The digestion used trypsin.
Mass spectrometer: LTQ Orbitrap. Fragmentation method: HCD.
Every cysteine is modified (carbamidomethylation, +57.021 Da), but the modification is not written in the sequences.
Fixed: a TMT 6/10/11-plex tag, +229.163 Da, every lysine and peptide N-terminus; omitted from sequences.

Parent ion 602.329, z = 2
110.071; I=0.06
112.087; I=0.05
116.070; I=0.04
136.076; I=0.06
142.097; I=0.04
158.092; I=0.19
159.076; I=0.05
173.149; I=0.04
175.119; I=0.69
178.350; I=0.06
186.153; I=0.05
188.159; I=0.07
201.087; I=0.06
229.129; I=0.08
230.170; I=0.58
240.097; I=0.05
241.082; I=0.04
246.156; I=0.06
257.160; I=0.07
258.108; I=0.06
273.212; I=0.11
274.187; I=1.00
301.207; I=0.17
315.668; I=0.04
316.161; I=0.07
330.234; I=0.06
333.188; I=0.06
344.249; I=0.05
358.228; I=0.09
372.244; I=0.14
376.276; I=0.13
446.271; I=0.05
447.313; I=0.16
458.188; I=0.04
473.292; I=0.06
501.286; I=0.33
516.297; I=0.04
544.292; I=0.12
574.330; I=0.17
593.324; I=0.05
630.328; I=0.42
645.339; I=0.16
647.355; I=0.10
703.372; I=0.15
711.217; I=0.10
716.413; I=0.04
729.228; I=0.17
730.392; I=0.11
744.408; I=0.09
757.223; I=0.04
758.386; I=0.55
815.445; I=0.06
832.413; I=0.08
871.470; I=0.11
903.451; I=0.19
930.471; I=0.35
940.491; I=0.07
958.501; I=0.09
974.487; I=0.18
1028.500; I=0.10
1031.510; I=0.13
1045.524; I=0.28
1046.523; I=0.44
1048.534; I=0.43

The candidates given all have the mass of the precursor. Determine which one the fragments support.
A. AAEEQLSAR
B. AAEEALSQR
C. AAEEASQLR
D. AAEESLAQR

A.

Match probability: 0.99
Ions assigned: y1 (175.119), whole tag (230.170), b5 (758.386), b4 (630.328), b3 (501.286), y1-NH3 (158.092), y8 (903.451), y5 (574.330), b1 (301.207), y6 (703.372), b2 (372.244), a5 (730.392), a1 (273.212), b6 (871.470), b7 (958.501), y2-NH3 (229.129), y7 (832.413), y3-NH3 (316.161), b7-H2O (940.491), y3 (333.188), a3 (473.292), int. EQ (258.108), int. AE (201.087), y2 (246.156), a2 (344.249), immonium R-NH3 (112.087), precursor-H2O++ (593.324), int. EQ-H2O (240.097), int. SA (159.076), y4 (446.271), int. AEEQ (458.188)